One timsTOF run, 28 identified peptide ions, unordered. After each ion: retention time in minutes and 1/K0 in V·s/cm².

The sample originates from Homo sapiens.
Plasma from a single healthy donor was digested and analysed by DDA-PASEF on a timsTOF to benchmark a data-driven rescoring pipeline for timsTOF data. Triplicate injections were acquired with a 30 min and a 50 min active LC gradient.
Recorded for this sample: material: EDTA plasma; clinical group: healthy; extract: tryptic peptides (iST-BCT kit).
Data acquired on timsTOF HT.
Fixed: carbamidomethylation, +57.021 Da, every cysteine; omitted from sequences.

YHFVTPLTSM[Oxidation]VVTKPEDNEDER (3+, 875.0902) RT 45.6 min; 1/K0 = 1.022
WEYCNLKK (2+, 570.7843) RT 22.2 min; 1/K0 = 0.895
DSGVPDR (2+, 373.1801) RT 6.7 min; 1/K0 = 0.718
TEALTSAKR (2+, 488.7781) RT 6.6 min; 1/K0 = 0.817
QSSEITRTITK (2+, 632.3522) RT 14.9 min; 1/K0 = 0.956
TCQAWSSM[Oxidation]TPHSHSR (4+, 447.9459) RT 9.6 min; 1/K0 = 0.749
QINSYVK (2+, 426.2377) RT 15.1 min; 1/K0 = 0.793
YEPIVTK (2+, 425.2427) RT 20.0 min; 1/K0 = 0.805
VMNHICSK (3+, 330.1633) RT 6.9 min; 1/K0 = 0.695
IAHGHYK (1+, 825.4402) RT 0.7 min; 1/K0 = 1.165
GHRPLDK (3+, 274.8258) RT 2.0 min; 1/K0 = 0.647
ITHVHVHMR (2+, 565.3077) RT 8.2 min; 1/K0 = 0.898
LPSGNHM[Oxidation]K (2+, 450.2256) RT 3.6 min; 1/K0 = 0.782
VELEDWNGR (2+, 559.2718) RT 35.4 min; 1/K0 = 0.898
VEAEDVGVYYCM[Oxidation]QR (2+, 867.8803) RT 36.2 min; 1/K0 = 1.067
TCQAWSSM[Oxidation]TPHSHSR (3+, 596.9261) RT 9.4 min; 1/K0 = 0.828
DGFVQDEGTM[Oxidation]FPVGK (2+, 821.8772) RT 46.3 min; 1/K0 = 1.052
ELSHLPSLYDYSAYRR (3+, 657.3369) RT 46.4 min; 1/K0 = 0.937
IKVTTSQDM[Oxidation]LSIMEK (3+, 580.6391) RT 40.9 min; 1/K0 = 0.816
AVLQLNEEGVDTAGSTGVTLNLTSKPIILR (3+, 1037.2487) RT 51.2 min; 1/K0 = 1.248
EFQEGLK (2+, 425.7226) RT 18.3 min; 1/K0 = 0.795
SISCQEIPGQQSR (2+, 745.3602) RT 23.0 min; 1/K0 = 0.969
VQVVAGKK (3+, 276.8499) RT 6.3 min; 1/K0 = 0.669
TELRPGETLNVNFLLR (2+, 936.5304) RT 51.0 min; 1/K0 = 1.155
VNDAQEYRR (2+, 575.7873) RT 6.2 min; 1/K0 = 0.878
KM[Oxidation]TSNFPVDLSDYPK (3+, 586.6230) RT 46.0 min; 1/K0 = 0.807
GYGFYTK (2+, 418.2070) RT 25.3 min; 1/K0 = 0.776
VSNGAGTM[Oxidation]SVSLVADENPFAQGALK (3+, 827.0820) RT 50.4 min; 1/K0 = 1.018